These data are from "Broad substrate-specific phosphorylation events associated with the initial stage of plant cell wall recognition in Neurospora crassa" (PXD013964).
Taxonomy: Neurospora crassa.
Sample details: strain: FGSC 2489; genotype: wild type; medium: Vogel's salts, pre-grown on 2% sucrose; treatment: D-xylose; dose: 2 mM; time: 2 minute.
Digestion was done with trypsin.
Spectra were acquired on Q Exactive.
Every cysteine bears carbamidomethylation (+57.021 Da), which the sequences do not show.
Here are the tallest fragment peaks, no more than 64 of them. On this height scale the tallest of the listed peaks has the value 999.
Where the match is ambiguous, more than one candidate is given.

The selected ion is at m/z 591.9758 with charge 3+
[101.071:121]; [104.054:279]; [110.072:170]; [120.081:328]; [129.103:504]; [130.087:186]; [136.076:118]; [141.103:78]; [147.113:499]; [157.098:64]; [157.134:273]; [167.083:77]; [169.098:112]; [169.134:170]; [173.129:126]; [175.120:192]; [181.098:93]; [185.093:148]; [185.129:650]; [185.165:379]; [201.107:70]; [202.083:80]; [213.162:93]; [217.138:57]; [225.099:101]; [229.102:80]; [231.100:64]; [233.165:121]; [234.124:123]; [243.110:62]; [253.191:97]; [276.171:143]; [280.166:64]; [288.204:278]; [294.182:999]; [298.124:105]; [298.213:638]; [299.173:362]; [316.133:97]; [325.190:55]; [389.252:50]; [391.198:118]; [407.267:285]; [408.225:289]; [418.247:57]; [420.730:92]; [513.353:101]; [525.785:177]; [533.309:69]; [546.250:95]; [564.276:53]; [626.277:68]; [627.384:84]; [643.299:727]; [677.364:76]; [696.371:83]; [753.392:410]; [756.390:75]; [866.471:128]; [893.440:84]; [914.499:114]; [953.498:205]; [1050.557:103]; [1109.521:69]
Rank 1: VIQNPITDHLPPNCR, 99%
Mods: only the fixed ones
Matched intensity: 18%
Bonds covered: 8 of 14
Stretches of unproven order: V1-I2, Q3-I6, T7-D8, N13-C14
Fragment matches:
| m/z | ion |
|---|---|
| 101.071 | imm Q |
| 110.072 | imm H |
| 175.120 | y1+ |
| 185.165 | a2+ |
| 213.162 | b2+ |
| 225.099 | y3++ |
| 546.250 | y4+ |
| 626.277 | y5-NH3+ |
| 643.299 | y5+ |
| 756.390 | y6+ |
| 893.440 | y7+ |
| 1109.521 | y9+ |